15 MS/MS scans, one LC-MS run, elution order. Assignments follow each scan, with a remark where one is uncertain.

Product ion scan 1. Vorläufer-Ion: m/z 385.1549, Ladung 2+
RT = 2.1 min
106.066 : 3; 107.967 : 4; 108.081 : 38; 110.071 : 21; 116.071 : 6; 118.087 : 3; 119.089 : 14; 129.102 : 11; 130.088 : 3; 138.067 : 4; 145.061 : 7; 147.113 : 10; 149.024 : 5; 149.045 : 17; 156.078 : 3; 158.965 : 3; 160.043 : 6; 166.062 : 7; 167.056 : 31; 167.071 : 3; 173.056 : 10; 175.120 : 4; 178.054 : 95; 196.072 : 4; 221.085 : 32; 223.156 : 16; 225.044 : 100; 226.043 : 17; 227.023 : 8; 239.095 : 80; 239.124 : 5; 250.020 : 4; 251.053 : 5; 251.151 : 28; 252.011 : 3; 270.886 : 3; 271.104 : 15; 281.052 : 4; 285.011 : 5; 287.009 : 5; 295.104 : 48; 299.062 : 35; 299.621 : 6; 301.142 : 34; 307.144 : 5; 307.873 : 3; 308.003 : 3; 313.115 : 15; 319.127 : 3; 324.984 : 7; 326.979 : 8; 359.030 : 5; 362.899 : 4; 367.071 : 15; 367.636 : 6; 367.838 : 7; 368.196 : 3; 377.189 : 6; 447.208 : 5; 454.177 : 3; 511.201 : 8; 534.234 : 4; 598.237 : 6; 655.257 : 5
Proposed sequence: NGSGM(ox)C(cam)K
Certainty: 0.90
Not ruled out: none found
Monoisotopic mass: 768.2895 Da | Error: +7.5 ppm | Neutral mass: 768.295 Da | Residues whose order the peaks leave open: none
Peak labels:
ion	m/z
y1-H2O	129.102
y1-NH3	130.088
y1	147.113
y5++	299.621
y2	307.144
y6-H2O++	319.127
y4-CH4SO	447.208
y3	454.177
y4	511.201
y5-CH4SO	534.234
y5	598.237
y6	655.257

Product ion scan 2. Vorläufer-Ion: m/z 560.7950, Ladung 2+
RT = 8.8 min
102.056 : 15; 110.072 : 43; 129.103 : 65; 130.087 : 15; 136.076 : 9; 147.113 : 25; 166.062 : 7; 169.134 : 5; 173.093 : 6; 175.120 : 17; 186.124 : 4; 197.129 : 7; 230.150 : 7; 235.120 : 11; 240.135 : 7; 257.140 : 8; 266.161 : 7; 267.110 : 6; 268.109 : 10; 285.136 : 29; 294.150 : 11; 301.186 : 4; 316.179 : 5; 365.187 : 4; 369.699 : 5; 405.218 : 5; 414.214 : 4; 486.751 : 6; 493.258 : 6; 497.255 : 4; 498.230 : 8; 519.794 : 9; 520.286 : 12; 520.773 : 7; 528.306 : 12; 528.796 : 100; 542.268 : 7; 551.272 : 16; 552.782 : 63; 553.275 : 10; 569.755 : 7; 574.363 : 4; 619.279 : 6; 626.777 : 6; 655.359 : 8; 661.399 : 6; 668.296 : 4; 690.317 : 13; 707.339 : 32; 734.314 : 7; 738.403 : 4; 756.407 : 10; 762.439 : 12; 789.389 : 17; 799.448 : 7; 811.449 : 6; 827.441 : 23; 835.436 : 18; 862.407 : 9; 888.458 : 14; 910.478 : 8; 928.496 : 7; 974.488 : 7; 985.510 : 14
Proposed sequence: RQ(deam)QQLTAM(ox)K
Certainty: 0.75
Not ruled out: RQQ(deam)QLTAM(ox)K [0.15]; RQQQ(deam)LTAM(ox)K [0.05]
Neutral mass: 1119.575 Da
Peak labels, taking the likeliest candidate:
ion	m/z
y1-H2O	129.103
y1-NH3	130.087
y1	147.113
y2-CH4SO	230.150
y2	294.150
y3-CH4SO	301.186
y3	365.187
b6-H2O++	369.699
b7-H2O++	405.218
b3	414.214
prec-CH4SO++	528.796
b4	542.268
b5	655.359
b6-H2O	738.403
b6	756.407
a7	799.448
b7	827.441
y7	835.436
b8-CH4SO	910.478
b8	974.488

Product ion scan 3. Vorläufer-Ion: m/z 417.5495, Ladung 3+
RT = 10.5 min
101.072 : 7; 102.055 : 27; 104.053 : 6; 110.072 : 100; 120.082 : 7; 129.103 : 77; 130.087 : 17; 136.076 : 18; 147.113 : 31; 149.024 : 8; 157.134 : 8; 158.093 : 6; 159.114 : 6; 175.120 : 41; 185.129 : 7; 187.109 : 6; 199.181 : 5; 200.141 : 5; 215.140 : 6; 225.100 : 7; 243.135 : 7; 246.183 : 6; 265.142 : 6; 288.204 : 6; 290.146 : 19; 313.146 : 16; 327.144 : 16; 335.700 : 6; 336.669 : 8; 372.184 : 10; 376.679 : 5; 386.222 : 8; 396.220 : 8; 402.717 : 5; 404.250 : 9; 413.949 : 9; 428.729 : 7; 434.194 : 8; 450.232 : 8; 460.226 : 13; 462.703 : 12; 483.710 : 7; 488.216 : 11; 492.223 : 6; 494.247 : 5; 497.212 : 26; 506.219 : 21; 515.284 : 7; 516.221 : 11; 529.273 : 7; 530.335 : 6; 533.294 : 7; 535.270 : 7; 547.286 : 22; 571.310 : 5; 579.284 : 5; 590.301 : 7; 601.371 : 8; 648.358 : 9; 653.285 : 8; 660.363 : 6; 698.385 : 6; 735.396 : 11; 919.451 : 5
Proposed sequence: AKLQ(deam)EM(ox)ESAVK
Certainty: 0.85
Not ruled out: none found
Monoisotopic mass: 1249.6224 Da | Error: +3.4 ppm | Neutral mass: 1249.627 Da | Residues whose order the peaks leave open: L3-E5
Peak labels:
ion	m/z
immonium E	102.055
immonium M	104.053
y1-H2O	129.103
y1-NH3	130.087
y1	147.113
y3++	159.114
b2	200.141
y2	246.183
y4	404.250
y5-H2O	515.284
y5	533.294
b5	571.310
y10++	590.301

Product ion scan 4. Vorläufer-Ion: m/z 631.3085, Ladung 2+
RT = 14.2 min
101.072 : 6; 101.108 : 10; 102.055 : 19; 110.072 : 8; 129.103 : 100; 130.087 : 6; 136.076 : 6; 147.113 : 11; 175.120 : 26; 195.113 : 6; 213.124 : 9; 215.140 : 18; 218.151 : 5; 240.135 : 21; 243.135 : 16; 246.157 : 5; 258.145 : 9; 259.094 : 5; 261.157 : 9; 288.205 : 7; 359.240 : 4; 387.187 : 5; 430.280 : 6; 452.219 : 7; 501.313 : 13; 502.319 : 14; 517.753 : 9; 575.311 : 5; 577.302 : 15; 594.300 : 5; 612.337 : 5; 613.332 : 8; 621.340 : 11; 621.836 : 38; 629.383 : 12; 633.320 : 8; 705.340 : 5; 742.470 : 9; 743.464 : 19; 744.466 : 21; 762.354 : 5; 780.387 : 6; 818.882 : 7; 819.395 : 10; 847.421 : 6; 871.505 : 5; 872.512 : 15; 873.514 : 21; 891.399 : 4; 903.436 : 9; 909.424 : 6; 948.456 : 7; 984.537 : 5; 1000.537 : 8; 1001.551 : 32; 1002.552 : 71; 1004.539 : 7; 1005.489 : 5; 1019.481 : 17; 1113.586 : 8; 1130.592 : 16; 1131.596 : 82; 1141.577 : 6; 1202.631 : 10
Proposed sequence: IEAQ(deam)NQPFDAK
Certainty: 0.80
Not ruled out: IEAQN(deam)QPFDAK [0.05]
Neutral mass: 1260.602 Da
Peak labels, taking the likeliest candidate:
ion	m/z
immonium Q	101.072
immonium K	101.108
immonium E	102.055
y1-H2O	129.103
y1-NH3	130.087
y1	147.113
a2	215.140
y2	218.151
b2	243.135
y5	577.302
y7	819.395
y9	1019.481

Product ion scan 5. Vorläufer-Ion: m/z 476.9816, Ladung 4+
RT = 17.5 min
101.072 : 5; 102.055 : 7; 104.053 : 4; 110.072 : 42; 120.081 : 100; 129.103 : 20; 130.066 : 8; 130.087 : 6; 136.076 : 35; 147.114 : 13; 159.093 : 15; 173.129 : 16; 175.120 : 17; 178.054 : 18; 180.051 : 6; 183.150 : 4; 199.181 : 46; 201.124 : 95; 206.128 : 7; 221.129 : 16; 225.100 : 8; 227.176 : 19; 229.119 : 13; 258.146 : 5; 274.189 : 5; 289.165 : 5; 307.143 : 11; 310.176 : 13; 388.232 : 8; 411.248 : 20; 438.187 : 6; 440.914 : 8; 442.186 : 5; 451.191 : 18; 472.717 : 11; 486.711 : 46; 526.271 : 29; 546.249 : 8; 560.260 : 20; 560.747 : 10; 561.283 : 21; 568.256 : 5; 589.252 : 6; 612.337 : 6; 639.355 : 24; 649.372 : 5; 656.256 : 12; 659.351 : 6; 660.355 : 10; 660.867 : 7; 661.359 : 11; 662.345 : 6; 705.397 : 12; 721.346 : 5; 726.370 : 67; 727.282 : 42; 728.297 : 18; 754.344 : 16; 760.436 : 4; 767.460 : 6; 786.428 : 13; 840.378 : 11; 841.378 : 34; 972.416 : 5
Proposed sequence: no peptide assigned
Neutral mass: 1903.897 Da

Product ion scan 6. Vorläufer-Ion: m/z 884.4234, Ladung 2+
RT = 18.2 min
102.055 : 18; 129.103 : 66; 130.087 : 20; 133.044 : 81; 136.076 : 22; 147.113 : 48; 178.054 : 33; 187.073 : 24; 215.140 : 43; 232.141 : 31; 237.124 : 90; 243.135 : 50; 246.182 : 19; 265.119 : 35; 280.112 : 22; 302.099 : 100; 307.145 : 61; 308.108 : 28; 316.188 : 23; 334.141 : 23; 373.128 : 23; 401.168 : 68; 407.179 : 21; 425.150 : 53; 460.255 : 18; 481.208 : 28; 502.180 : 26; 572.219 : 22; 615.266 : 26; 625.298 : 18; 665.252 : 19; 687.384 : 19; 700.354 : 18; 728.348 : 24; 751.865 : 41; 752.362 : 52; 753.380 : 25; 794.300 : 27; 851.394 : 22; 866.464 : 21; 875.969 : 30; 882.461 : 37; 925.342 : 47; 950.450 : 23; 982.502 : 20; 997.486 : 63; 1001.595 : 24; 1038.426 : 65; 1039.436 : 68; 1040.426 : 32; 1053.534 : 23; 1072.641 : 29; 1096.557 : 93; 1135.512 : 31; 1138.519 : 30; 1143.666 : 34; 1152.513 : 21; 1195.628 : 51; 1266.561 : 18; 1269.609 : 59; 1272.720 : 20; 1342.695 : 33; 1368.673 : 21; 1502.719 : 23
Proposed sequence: TYC(cam)FVVDSKEEYVK at M+1
Certainty: 0.99
Not ruled out: none found
Monoisotopic mass: 1765.8233 Da | Neutral mass: 1766.832 Da (M+1 peak) | Residues whose order the peaks leave open: T1-Y2, S8-Y12
Peak labels:
ion	m/z
immonium E	102.055
y1-H2O	129.103
y1-NH3	130.087
immonium C(cam)	133.044
immonium Y	136.076
y1	147.113
a2	237.124
y2	246.182
b2	265.119
int C(cam)FV	407.179
b3	425.150
b4	572.219
y12++	751.865
y12++ M+1	752.362
y7	882.461
y8	997.486
y9	1096.557
y10	1195.628
y11	1342.695
y12	1502.719

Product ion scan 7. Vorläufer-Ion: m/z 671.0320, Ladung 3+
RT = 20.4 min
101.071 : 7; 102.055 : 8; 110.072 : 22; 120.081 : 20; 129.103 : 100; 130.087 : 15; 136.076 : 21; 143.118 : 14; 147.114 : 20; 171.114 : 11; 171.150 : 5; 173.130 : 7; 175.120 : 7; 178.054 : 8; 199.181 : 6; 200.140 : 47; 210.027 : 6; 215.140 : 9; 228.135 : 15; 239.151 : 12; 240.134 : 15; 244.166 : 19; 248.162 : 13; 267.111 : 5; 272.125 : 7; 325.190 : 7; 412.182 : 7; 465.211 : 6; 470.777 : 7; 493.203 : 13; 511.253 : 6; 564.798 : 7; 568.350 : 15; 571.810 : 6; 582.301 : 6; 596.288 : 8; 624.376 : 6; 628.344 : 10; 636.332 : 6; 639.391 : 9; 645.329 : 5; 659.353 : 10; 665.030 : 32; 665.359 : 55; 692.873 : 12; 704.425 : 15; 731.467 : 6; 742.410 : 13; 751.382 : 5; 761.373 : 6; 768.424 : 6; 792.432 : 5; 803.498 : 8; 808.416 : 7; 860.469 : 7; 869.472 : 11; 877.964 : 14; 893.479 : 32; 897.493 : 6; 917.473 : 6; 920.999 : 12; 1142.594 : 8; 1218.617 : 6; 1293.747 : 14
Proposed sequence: QKGDVVLQ(deam)SDHVIETLTK
Certainty: 0.99
Not ruled out: none found
Monoisotopic mass: 2010.0633 Da | Error: +5.4 ppm | Neutral mass: 2010.074 Da | Residues whose order the peaks leave open: G3-V5, S9-D10, I13-L16
Peak labels:
ion	m/z
a1	101.071
immonium E	102.055
immonium H	110.072
y1-H2O	129.103
y1-NH3	130.087
y1	147.114
b2-H2O	239.151
b2-NH3	240.134
y2	248.162
int GDV	272.125
b4-NH3	412.182
y8++	470.777
b5-NH3	511.253
y10++	571.810
b11-NH3++	596.288
y17+++	628.344
y11++	636.332
b12-H2O++	645.329
prec-H2O+++	665.030
prec-NH3+++	665.359
y12++	692.873
y6	704.425
y13++	742.410
y7	803.498
b8	869.472
y16++	877.964
y10	1142.594

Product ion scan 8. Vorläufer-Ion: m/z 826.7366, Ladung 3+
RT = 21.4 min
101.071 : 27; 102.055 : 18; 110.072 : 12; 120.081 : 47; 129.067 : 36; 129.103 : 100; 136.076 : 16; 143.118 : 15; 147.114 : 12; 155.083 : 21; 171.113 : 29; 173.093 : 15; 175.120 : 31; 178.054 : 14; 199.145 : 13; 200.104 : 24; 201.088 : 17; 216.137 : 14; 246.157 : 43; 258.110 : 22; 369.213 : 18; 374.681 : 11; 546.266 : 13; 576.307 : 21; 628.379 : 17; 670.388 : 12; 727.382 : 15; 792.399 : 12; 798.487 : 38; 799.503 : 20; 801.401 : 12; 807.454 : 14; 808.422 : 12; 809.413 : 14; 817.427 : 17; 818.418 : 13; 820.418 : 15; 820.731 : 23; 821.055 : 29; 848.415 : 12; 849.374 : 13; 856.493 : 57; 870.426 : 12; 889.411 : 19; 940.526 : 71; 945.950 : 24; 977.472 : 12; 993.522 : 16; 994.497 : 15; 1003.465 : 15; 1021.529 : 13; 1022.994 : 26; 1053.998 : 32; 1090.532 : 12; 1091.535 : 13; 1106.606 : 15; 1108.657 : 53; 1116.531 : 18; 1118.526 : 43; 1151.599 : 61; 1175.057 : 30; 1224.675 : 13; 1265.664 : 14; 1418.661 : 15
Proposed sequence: KLETDLTQLQSEVEDAC(cam)RDAR at M+1
Certainty: 0.90
Not ruled out: none found
Monoisotopic mass: 2476.1864 Da | Neutral mass: 2477.188 Da (M+1 peak) | Residues whose order the peaks leave open: T7-D15, A16-D19
Peak labels:
ion	m/z
immonium Q	101.071
immonium E	102.055
y1	175.120
y2	246.157
y6++	374.681
prec-NH3+++	820.731
y15++	889.411
y16++	945.950
y17++	1003.465
y18++	1053.998
b19++	1116.531
y19++	1118.526
y20++	1175.057

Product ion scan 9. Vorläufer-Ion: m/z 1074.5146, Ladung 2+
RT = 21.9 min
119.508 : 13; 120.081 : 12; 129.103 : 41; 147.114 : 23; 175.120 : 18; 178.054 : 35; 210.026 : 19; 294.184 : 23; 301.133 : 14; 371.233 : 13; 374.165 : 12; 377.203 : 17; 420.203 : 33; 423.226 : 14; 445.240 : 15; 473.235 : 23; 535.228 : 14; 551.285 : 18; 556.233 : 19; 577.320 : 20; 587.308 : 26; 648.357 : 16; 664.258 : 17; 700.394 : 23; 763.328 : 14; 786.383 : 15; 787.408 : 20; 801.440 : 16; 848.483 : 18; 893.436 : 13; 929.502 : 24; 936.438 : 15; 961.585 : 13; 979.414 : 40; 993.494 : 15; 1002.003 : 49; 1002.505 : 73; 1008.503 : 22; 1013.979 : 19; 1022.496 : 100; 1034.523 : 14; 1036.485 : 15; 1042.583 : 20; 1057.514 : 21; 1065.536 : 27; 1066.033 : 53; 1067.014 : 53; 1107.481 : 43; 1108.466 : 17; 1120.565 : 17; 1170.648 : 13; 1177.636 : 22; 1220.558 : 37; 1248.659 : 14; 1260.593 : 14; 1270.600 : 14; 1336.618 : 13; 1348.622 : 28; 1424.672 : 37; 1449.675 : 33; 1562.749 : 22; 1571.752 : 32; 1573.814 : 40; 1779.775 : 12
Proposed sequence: GSPTGSSPNNASELSLASLTEK at M+1
Certainty: 0.80
Not ruled out: none found
Neutral mass: 2147.015 Da (M+1 peak)
Peak labels:
ion	m/z
y1-H2O	129.103
y1	147.114
y3	377.203
b7-H2O	556.233
y5	577.320
y6	648.357
y15++	787.408
y8	848.483
y20-NH3++	993.494
y20++	1002.003
y20++ M+1	1002.505
y11	1177.636
y12	1248.659
y15	1573.814

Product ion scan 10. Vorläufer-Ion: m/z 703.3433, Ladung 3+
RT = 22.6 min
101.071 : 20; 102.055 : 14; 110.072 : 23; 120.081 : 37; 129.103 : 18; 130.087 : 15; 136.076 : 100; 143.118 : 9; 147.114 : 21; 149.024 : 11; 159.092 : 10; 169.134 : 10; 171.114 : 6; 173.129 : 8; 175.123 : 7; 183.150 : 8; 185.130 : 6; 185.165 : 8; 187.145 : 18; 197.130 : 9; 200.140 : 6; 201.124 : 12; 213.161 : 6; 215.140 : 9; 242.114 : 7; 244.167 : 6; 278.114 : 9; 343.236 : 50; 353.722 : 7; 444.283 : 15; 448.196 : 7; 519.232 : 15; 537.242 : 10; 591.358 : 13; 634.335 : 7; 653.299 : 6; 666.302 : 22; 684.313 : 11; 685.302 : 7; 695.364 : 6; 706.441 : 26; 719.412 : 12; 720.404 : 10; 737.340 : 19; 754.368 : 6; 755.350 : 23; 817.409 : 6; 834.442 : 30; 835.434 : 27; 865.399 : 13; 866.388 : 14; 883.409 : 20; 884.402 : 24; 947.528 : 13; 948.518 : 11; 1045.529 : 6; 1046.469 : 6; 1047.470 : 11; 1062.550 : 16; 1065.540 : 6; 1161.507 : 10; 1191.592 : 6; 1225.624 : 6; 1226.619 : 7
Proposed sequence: EGAAHAFAQYN(deam)LDQFTPVK
Certainty: 0.98
Not ruled out: none found
Monoisotopic mass: 2107.0011 Da | Error: +3.3 ppm | Neutral mass: 2107.008 Da | Residues whose order the peaks leave open: E1-A6, P17-V18
Peak labels:
ion	m/z
immonium Q	101.071
a1	102.055
immonium H	110.072
immonium F	120.081
y1-H2O	129.103
y1-NH3	130.087
immonium Y	136.076
y1	147.114
int PV-CO	169.134
int PV	197.130
y3	343.236
y4	444.283
b5-H2O	448.196
b6-H2O	519.232
b6	537.242
y5	591.358
b7-H2O	666.302
b7	684.313
y6	719.412
b8-H2O	737.340
b8	755.350
y7-NH3	817.409
y7	834.442
b9-H2O	865.399
b9-NH3	866.388
b9	883.409
y8	947.528
y9-NH3	1045.529
b10	1046.469
y9	1062.550
b11	1161.507
y10	1225.624
y10 M+1	1226.619

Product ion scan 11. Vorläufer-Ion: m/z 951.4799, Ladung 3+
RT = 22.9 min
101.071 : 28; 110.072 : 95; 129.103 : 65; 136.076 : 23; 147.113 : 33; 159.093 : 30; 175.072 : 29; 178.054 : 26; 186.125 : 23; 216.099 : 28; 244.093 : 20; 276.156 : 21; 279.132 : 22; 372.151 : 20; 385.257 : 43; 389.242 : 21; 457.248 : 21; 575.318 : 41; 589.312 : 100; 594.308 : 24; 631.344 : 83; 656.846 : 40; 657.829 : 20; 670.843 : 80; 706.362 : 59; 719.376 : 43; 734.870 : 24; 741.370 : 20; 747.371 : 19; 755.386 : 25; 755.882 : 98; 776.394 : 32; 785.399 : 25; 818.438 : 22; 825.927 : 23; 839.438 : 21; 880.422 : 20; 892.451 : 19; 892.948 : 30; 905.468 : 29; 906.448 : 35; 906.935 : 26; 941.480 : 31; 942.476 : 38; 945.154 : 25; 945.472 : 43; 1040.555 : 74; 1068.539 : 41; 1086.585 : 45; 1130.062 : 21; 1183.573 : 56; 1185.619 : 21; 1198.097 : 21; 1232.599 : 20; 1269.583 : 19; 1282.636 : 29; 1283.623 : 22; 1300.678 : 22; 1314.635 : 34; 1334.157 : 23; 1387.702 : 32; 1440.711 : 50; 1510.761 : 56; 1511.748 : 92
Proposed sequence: GKAEAHFSLVHYAGTVDYSVSGWLEK at M+1
Certainty: 0.99
Not ruled out: none found
Monoisotopic mass: 2850.3977 Da | Neutral mass: 2851.418 Da (M+1 peak) | Residues whose order the peaks leave open: G1-K2, A3-A5, S8-L9, S21-G22
Peak labels:
ion	m/z
immonium H	110.072
y1-H2O	129.103
immonium Y	136.076
y1	147.113
immonium W	159.093
b2	186.125
y2	276.156
y3	389.242
b5	457.248
y4	575.318
b11++	589.312
b6	594.308
b12++	670.843
b13++	706.362
y6	719.376
b14++	734.870
b7	741.370
y14-H2O++	747.371
b15-H2O++	776.394
b15++	785.399
y7	818.438
b16-H2O++	825.927
b17++	892.451
b17++ M+1	892.948
y8	905.468
y16++	906.448
b9	941.480
b9 M+1	942.476
prec-H2O+++	945.154
prec-NH3+++	945.472
b10	1040.555
y9	1068.539
b22-H2O++	1130.062
y10	1183.573
y21++	1198.097
y11	1282.636
y13	1440.711
y14	1511.748

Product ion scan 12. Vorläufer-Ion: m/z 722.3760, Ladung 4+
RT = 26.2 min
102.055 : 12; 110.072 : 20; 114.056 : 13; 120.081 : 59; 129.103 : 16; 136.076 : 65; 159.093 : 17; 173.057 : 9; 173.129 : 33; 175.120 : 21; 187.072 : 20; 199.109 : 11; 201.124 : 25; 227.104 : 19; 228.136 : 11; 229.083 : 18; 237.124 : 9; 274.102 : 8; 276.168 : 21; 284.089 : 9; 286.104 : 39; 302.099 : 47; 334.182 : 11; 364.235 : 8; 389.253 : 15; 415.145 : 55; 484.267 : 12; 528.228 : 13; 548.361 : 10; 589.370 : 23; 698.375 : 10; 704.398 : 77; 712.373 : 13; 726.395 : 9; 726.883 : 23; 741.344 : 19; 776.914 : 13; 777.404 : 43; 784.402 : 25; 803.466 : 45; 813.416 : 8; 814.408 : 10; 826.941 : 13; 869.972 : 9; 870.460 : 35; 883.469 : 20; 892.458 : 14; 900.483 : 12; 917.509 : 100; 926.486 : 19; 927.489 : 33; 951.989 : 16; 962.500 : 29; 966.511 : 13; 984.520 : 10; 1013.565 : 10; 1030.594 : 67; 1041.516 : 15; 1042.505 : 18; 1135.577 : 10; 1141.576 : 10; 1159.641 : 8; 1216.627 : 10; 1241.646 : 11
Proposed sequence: LLHYAGEVTYSVTGFLDKN(deam)NDLLFR
Certainty: 0.50
Not ruled out: LLHYAGEVTYSVTGFLDKNN(deam)DLLFR [0.45]
Neutral mass: 2885.475 Da
Peak labels, taking the likeliest candidate:
ion	m/z
immonium E	102.055
immonium H	110.072
immonium F	120.081
immonium Y	136.076
y1	175.120
b3	364.235
y4	548.361
y11++	698.375
y12++	726.883
y13++	777.404
b7	784.402
y14++	826.941
y15++	870.460
b8	883.469
y7	892.458
y16++	951.989
b9-H2O	966.511
b9	984.520
y9	1135.577

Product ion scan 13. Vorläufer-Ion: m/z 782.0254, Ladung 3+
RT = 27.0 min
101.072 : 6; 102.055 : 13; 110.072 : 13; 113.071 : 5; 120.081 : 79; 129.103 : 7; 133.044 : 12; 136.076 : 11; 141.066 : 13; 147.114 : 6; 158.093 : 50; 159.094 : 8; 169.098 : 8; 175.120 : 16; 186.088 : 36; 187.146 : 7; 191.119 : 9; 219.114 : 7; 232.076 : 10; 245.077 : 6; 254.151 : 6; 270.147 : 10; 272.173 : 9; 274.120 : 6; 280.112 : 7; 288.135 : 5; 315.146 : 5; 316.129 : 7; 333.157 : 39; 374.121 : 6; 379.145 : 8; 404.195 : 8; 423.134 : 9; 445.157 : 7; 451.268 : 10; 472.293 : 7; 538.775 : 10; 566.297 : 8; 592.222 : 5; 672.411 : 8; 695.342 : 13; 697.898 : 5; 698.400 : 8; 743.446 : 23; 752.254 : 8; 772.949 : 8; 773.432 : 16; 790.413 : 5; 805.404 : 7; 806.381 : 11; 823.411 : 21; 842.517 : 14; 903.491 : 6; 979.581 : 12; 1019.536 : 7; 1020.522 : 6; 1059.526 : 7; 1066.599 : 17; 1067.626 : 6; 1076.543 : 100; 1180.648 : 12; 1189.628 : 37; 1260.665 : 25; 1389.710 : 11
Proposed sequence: NAFAC(cam)FDEEAIGT(-h2o)IQEDYLR
Certainty: 0.85
Not ruled out: none found
Monoisotopic mass: 2343.0478 Da | Error: +2.8 ppm | Neutral mass: 2343.054 Da | Residues whose order the peaks leave open: N1-A2, C5-E8, G12-Q15, Y18-L19
Peak labels:
ion	m/z
immonium Q	101.072
immonium E	102.055
int GT(-h2o)-CO	113.071
immonium F	120.081
immonium C(cam)	133.044
immonium Y	136.076
int GT(-h2o)	141.066
a2	158.093
y1	175.120
b2	186.088
int AF-CO	191.119
int AF	219.114
int AC(cam)	232.076
int DE	245.077
int IGT(-h2o)	254.151
b3-H2O	315.146
b3-NH3	316.129
b3	333.157
int DEE	374.121
int FAC(cam)	379.145
b4	404.195
int C(cam)FD	423.134
int DEEA	445.157
y3	451.268
y9++	538.775
y4	566.297
y5	695.342
y9	1076.543
y10	1189.628
y11	1260.665
y12	1389.710

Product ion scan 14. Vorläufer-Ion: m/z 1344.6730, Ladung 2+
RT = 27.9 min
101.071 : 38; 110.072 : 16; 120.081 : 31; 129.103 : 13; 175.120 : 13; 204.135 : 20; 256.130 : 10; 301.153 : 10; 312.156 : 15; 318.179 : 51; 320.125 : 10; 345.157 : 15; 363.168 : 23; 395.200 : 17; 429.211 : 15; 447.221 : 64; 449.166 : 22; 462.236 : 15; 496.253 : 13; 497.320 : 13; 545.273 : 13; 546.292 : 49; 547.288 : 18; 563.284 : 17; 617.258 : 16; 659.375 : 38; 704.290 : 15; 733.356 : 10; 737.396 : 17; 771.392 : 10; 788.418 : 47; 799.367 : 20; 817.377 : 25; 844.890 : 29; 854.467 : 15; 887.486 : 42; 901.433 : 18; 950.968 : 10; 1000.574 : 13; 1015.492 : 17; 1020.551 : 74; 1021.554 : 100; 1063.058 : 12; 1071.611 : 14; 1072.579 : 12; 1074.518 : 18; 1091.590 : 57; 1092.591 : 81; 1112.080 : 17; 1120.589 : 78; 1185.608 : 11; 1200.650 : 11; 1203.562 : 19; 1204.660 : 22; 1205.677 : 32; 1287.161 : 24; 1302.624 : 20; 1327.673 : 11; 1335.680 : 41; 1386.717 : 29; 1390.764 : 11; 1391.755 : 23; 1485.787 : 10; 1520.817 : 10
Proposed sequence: N(deam)GFEPASLKEEVGEEAIVELVENGK
Certainty: 0.98
Not ruled out: none found
Monoisotopic mass: 2687.3178 Da | Error: +5.1 ppm | Neutral mass: 2687.331 Da | Residues whose order the peaks leave open: G2-F3, P5-A6, K9-E10, G13-E14, G24-K25
Peak labels:
ion	m/z
immonium F	120.081
y1-H2O	129.103
y2	204.135
int PAS	256.130
y3-NH3	301.153
y3	318.179
b3	320.125
y4-H2O	429.211
y4	447.221
b4	449.166
y5	546.292
b6	617.258
y6	659.375
b7	704.290
y7-NH3	771.392
y7	788.418
b8-H2O	799.367
b8	817.377
b16++	844.890
y8	887.486
b17++	901.433
b18++	950.968
y9	1000.574
b19++	1015.492
y20-H2O++	1063.058
y10	1071.611
b10	1074.518
y21-NH3++	1112.080
y21++	1120.589
y11	1200.650
b11	1203.562
y24++	1287.161
b12	1302.624
prec-H2O++	1335.680
y13	1386.717
y14	1485.787

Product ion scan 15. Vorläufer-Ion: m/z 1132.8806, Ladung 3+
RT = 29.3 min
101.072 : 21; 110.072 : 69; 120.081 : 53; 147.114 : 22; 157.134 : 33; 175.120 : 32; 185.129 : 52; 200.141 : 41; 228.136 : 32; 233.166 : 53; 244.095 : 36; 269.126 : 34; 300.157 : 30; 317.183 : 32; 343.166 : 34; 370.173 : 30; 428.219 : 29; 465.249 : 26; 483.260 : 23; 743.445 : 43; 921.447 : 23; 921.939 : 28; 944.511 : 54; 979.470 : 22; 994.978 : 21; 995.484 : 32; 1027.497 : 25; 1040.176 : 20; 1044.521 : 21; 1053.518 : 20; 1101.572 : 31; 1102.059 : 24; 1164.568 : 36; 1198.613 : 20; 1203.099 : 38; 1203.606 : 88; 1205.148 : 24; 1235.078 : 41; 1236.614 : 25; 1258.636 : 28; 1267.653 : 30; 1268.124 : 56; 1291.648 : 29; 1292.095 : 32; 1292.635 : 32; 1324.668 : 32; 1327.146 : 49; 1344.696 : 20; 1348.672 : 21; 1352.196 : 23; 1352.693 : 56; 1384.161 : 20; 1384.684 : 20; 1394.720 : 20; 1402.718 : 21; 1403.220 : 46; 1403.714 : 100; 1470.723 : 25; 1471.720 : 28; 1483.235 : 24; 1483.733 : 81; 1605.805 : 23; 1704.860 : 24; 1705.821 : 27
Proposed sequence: FIPGN(deam)TIALSDYFGMYGSLAIHEYSSVSEVK
Certainty: 0.55
Not ruled out: FIPGNTIALSDYFGMYGSLAIHEYSSVSEVK at M+1 [0.05]
Neutral mass: 3395.620 Da
Peak labels, taking the likeliest candidate:
ion	m/z
immonium H	110.072
immonium F	120.081
y1	147.114
a2	233.166
y9	1027.497
y10	1164.568
y22++	1235.078
y24++	1327.146
y12	1348.672
y15	1605.805

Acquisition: Source species: Mus musculus. The study examines a lactate-responsive subtype of mitochondria-derived vesicles in mouse C2C12 muscle cells. Cells treated with lactate were lysed and lactylated proteins were enriched by immunoprecipitation with an anti-lactyl-lysine antibody and identified by LC-MS/MS. A single immunoprecipitation run is deposited. Sample conditions: strain: C2C12; material: cells; treatment: lactate; dose: 50 mM; extract: anti-lactyl-lysine immunoprecipitation. Enzyme used for proteolysis: trypsin. Acquisition details: instrument Orbitrap Exploris 480, fragmentation HCD.